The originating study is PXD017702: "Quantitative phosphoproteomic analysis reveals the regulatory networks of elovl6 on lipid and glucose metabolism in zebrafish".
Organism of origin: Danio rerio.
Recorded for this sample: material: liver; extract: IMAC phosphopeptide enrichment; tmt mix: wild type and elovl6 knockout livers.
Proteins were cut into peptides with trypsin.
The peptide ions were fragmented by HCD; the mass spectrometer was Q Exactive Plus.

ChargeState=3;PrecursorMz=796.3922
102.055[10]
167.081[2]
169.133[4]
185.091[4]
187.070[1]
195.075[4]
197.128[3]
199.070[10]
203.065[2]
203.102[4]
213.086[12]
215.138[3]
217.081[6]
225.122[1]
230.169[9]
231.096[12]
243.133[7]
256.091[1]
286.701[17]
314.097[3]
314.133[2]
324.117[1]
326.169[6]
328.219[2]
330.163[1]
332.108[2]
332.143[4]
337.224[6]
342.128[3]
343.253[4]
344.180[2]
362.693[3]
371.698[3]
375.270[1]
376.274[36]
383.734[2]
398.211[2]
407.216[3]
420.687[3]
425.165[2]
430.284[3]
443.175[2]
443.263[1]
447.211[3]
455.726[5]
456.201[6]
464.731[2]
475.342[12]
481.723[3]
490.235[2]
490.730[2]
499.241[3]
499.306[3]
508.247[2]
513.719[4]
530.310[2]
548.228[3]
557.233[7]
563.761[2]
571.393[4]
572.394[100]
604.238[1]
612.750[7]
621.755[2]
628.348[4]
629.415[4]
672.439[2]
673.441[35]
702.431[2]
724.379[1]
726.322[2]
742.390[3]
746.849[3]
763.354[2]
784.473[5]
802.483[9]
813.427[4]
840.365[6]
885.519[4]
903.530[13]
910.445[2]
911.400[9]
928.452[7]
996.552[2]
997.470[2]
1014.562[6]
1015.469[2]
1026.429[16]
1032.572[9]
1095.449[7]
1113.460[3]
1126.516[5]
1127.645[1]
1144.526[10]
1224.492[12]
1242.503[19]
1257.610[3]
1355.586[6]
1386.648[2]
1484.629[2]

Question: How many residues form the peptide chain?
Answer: Its length is 17 residues.

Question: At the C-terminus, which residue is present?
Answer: Lysine, written K.

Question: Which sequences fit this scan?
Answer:
* (tmt)-LSS(ph)ENADSEIETETPVK(tmt) [fairly confident, 95%]

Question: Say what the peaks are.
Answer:
immonium E: 102.055
PV-CO internal: 169.133
AD internal: 187.070
PV internal: 197.128
SE-H2O internal: 199.070
DS internal: 203.065
ET-CO internal: 203.102
ET-H2O internal: 213.086
EI-CO internal: 215.138
SE internal: 217.081
EI-H2O internal: 225.122
whole tag: 230.169
ET internal: 231.096
EI internal: 243.133
y3^2: 286.701
DSE-H2O internal: 314.097
TET-H2O internal: 314.133
IET-H2O internal: 326.169
y4-H2O^2: 328.219
SEI internal: 330.163
DSE internal: 332.108
TET internal: 332.143
y4^2: 337.224
b1: 343.253
IET internal: 344.180
y1: 376.274
b2: 430.284
y6-H2O^2: 443.263
y2: 475.342
b3-H3PO4: 499.306
y3: 572.394
b4-H3PO4: 628.348
y4: 673.441
b4: 726.322
b5-H3PO4: 742.390
y5-H2O: 784.473
y5: 802.483
b6-H3PO4: 813.427
b5: 840.365
y6-H2O: 885.519
y6: 903.530
b6: 911.400
b7-H3PO4: 928.452
y7-H2O: 1014.562
b7: 1026.429
y7: 1032.572
b8-H2O: 1095.449
b8: 1113.460
y8-H2O: 1127.645
b9-H3PO4: 1144.526
b9-H2O: 1224.492
b9: 1242.503
b10-H3PO4: 1257.610
b10: 1355.586
b11-H3PO4: 1386.648
b11: 1484.629

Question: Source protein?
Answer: Vitellogenin 2 (vtg2, Q1MTC4), residues 947 to 963.

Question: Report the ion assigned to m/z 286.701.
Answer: The m/z 286.701 peak is y3^2, meaning the last 3 residues (PVK), charge 2+.

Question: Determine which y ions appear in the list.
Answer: y1, y2, y3, y4, y5, y6 and y7.